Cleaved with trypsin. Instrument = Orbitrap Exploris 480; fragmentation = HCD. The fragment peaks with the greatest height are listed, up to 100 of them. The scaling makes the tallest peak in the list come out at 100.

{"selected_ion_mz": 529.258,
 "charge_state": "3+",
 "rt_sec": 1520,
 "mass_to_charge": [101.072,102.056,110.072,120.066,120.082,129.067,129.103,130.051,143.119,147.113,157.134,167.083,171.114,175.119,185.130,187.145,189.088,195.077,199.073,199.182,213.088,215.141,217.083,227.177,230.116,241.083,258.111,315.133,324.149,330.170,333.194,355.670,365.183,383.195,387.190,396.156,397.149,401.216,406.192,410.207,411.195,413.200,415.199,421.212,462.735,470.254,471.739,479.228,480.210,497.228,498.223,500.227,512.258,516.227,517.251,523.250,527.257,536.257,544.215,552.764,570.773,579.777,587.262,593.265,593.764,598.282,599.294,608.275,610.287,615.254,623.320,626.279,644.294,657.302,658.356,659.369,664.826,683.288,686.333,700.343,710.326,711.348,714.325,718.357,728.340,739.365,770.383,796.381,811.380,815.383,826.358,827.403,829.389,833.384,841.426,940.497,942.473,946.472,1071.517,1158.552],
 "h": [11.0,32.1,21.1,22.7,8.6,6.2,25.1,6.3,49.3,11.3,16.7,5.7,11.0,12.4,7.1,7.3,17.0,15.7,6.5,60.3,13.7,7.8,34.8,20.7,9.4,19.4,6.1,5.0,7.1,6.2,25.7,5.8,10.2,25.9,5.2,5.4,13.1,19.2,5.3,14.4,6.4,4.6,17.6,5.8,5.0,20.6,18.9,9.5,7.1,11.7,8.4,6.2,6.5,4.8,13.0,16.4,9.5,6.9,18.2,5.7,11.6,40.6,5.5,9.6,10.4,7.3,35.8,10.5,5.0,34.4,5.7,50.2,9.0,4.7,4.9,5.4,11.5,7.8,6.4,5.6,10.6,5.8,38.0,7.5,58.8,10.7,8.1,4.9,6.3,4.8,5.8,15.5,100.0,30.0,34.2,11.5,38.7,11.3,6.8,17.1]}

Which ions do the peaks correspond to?
147.113	y(1) +K
333.194	y(2) +W
470.254	y(3) +H
599.294	y(4) +E
728.340	y(5) +E
829.389	y(6) +T
415.199	y(6) 2+
942.473	y(7) +L
471.739	y(7) 2+
1071.517	y(8) +E
536.257	y(8) 2+
1158.552	y(9) +S
579.777	y(9) 2+
664.826	y(11) 2+ +GI
258.111	b(2) +QE
315.133	b(3) +G
644.294	b(6) +ISE
129.103	y(1)-H2O
710.326	y(5)-H2O
355.670	y(5)-H2O 2+
811.380	y(6)-H2O
406.192	y(6)-H2O 2+
462.735	y(7)-H2O 2+
527.257	y(8)-H2O 2+
570.773	y(9)-H2O 2+
241.083	b(2)-NH3
410.207	b(4)-H2O
411.195	b(4)-NH3
498.223	b(5)-NH3
626.279	b(6)-H2O
739.365	b(7)-H2O
101.072	a(1)
230.116	a(2)
523.250	prec-H2O 3+
143.119	internal-GI-CO
171.114	internal-GI
187.145	internal-LT-CO
189.088	internal-SE-CO
199.073	internal-SE-H2O
215.141	internal-LT
217.083	internal-SE
324.149	internal-HW
330.170	internal-ISE
387.190	internal-EGIS
396.156	internal-EEH
102.056	E immonium
110.072	H immonium

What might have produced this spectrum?
QEGISELTEEHWK
Confidence: almost certain, 99%